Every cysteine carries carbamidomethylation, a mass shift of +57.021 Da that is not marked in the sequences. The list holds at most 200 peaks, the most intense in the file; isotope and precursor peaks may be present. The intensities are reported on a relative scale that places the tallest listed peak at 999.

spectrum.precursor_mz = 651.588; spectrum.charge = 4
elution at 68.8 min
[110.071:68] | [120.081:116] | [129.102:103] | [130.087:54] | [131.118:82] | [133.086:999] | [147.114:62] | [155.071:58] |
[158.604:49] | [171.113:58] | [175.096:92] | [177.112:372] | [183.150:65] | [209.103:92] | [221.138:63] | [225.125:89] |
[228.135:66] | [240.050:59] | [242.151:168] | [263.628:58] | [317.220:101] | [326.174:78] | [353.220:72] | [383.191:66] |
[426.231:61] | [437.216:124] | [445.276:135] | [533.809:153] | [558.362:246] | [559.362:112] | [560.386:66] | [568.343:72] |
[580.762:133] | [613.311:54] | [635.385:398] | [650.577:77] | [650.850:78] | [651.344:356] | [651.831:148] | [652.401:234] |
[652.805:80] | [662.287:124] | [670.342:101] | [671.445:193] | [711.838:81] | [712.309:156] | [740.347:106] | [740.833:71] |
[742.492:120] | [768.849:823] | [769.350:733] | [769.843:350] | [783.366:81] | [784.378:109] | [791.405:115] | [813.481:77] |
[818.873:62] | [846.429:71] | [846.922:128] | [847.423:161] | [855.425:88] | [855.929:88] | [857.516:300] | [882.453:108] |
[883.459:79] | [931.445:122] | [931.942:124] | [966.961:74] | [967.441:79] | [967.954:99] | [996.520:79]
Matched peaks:
m/z 147.114: y1
m/z 317.220: y3
m/z 445.276: y4
m/z 558.362: y5
m/z 671.445: y6
m/z 742.492: y7
m/z 857.516: y8
m/z 209.103: b2
m/z 437.216: b4
m/z 580.762: b10^2
m/z 662.287: b11^2
m/z 711.838: b12^2
m/z 740.347: b13^2
m/z 768.849: b14^2
m/z 931.445: b17^2
m/z 966.961: b18^2
m/z 129.102: y1-H2O
m/z 130.087: y1-NH3
m/z 326.174: internal-DIP
m/z 110.071: immonium H
m/z 559.362: y5 isotope
m/z 769.350: b14^2 isotope
m/z 931.942: b17^2 isotope
Peptide: HADIPETCVHYVGGPLDALIQGLK, probability 99%
Formula: C116H183N31O35S
Calculated monoisotopic mass: 2602.3214 Da
Matched intensity: 39%
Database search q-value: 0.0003
Organism: Homo sapiens
Cleavage: one end was not made by the enzyme

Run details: Source organism: Homo sapiens. Experimental condition: material: cell lysate affinity pull-down. The proteins had been digested by trypsin. Note that the data were acquired on Q Exactive Plus with HCD fragmentation.